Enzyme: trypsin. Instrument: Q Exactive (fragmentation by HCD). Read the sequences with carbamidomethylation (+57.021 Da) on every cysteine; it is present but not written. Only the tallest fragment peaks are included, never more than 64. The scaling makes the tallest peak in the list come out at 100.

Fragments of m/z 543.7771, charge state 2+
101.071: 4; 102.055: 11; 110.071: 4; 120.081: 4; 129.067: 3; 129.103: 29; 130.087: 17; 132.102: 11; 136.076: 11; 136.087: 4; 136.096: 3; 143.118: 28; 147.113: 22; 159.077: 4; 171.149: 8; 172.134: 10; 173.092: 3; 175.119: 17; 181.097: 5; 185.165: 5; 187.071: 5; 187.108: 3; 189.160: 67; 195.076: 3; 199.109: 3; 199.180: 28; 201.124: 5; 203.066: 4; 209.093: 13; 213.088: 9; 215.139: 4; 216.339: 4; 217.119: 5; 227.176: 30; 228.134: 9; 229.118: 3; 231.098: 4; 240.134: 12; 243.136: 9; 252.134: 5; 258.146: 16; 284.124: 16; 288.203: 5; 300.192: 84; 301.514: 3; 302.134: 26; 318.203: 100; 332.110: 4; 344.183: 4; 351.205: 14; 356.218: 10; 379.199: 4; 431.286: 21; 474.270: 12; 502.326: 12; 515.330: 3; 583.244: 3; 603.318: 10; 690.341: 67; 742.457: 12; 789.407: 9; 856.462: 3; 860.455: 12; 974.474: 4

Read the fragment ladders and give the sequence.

The neutral mass calculated from the precursor m/z 543.7771 and charge 2+ is 1085.540 Da.

The y ions, taken from the C-terminus, build up from water plus a proton (19.018):
y1 175.119: +156.101 = R
y2 288.203: +113.084 = L/I
y 474.270: +186.067 = a mass that would fit W, or A + D, or E + G
y 603.318: +129.048 = E
y 690.341: +87.023 = S
y 789.407: +99.066 = V
y 860.455: +71.048 = A
Delta (MH+ - last y): 226.09 = a mass that would fit E + P

That gives [226.09]AVSE[186.067]LR; these steps do not settle the rest. I and L are not distinguished.

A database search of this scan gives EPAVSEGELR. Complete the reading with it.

226.09 = EP (calculated 226.095)
186.067 = GE (calculated 186.064)
The whole peptide comes to 1085.535 Da, against 1085.540 measured.

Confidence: 99%
Assignments:
  102.055 a1
  175.119 y1
  199.109 a2
  209.093 b2-H2O
  288.203 y2
  379.199 b4-H2O
  474.270 y4
  603.318 y5
  690.341 y6
  789.407 y7
  860.455 y8